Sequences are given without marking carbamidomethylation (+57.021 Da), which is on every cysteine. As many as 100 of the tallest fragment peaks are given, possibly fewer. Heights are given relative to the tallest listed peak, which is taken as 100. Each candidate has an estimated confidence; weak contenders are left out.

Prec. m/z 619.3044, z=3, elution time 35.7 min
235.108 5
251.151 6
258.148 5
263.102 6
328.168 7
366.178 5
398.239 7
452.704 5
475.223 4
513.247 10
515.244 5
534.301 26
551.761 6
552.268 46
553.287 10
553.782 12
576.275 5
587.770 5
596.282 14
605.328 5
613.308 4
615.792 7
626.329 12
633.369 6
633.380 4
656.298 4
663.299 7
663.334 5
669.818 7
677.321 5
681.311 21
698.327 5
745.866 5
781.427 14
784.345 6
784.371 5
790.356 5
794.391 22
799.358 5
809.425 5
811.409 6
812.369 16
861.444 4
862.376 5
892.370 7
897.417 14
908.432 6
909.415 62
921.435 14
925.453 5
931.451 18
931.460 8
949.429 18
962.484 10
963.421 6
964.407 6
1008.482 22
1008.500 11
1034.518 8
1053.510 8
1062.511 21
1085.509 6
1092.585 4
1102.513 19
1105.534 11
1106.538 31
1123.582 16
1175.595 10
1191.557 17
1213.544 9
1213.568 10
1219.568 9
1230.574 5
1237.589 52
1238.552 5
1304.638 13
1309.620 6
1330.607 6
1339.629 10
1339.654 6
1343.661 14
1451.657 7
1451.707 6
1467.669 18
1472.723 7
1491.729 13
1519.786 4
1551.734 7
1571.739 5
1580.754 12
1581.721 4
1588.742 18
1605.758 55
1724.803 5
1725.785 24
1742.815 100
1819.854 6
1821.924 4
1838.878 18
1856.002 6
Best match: IHDFLQGNHIEFEEK
Confidence: 0.99
Other contenders: n/a
PTMs: none | Formula: C84H122N22O26 | Monoisotopic mass: 1854.8901 Da | Precursor mass error: +0.7 ppm | Explained intensity: 45% | Bond coverage: 13 of 14 | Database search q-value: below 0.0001 | Source protein: Orotate phosphoribosyltransferase (pyrE, A0A3M7L7F2) | Protein positions: 191-205 | Observed mass: 1854.891 Da
Ions assigned: 235.108: int(DF-CO), 251.151: b2, 258.148: y2-H2O, 263.102: int(DF), 366.178: b3, 513.247: b4, 551.761: y9 2+, 552.268: y4, 613.308: p-H2O 3+, 615.792: y10 2+, 626.329: b5, 663.299: y5-H2O, 663.334: y11-H2O 2+, 681.311: y5, 745.866: y12 2+, 794.391: y6, 811.409: b7, 908.432: b8-NH3, 925.453: b8, 931.451: y7, 1034.518: a9, 1062.511: b9, 1102.513: y9, 1175.595: b10, 1213.544: y10-NH3, 1230.574: y10, 1304.638: b11, 1343.661: y11, 1451.707: b12, 1472.723: y12-H2O, 1580.754: b13, 1588.742: y13-NH3, 1605.758: y13, 1724.803: y14-H2O, 1725.785: y14-NH3, 1742.815: y14

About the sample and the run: The sample is from Chryseobacterium nematophagum. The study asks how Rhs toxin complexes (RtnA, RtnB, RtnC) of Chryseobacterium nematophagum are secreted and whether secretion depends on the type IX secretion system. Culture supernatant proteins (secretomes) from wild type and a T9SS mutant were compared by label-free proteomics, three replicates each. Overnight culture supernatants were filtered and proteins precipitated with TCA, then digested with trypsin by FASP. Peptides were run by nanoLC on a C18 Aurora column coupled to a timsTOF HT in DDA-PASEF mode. Sample details: material: culture supernatant (secreted proteins); time: overnight culture; extract: TCA precipitation. Peptides were produced with trypsin as the protease. Note that the instrument was timsTOF HT.